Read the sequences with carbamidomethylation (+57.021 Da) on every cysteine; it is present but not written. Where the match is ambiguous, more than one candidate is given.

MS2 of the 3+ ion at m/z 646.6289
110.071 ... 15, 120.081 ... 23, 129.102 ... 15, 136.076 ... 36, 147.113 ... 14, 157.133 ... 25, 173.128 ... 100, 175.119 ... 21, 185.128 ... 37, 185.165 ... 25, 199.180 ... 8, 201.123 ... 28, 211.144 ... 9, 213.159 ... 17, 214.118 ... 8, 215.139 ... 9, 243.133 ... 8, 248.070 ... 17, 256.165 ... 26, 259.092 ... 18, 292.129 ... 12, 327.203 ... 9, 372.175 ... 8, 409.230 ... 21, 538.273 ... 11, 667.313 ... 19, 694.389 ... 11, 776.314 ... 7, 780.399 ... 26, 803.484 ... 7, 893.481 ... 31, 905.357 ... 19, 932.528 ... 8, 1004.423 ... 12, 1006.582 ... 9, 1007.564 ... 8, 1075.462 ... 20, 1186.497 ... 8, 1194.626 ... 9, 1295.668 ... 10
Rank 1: SLEELYQAVENMCSHK
Probability correct: 90%
Next best: -
Modifications: only the fixed ones | Explained intensity: 39% | Measured neutral mass: 1936.865 Da | Specificity: one end was not made by the enzyme
Annotation:
- imm H, 110.071
- y1-H2O, 129.102
- imm Y, 136.076
- y1, 147.113
- a2, 173.128
- b2, 201.123
- int LEE, 372.175
- y6, 776.314
- y7, 905.357
- y8, 1004.423
- y9, 1075.462
- y10-NH3, 1186.497

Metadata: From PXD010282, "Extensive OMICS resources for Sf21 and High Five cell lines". The study covers Spodoptera frugiperda and Trichoplusia ni. Sample conditions: strain: Sf21; material: cells; extract: tryptic peptides, high pH reversed-phase prefractionated; method: MaxQuant Andromeda peak list, HCD FTMS. The protein sample was treated with trypsin for digestion. Fragment m/z values are singly charged equivalents where a charge could be assigned, and as recorded otherwise.